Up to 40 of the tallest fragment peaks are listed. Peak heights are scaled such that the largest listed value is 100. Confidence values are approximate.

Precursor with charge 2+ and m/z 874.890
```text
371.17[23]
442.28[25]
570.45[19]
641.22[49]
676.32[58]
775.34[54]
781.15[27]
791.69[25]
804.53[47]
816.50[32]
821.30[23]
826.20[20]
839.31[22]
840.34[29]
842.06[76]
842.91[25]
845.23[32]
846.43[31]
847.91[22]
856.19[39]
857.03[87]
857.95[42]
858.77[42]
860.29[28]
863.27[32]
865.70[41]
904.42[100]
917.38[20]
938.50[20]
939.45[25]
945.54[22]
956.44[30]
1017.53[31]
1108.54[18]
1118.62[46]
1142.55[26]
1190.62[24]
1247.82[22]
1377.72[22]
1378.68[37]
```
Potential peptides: {"ENEEETLEVEEAAEK": "probable"}
Modifications: none
Molecular formula: C71H113N17O34
Calculated mass: 1747.7636 Da
Share of listed intensity explained: 28%
Cleavages seen: 5 of 14
Source protein: Uncharacterized protein (KP509_34G032800, A0A8T2QK43)
Residues: 789-803
Organism: Ceratopteris richardii
Order not shown by the fragments: E1-E5, E10-K15
Peak annotations:
676.32,y6
775.34,y7
904.42,y8
1017.53,y9
1118.62,y10
845.23,b7
956.44,b8-18
865.70,precursor-18^2

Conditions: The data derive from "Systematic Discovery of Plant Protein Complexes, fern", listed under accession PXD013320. Sample organism: Ceratopteris richardii. The sample: run type: fraction series; material: frond extract; extract: native extract, size exclusion chromatography. The digestion used trypsin. Acquisition instrument: Orbitrap Fusion. MS2 resolution: low (0.5 m/z tolerance).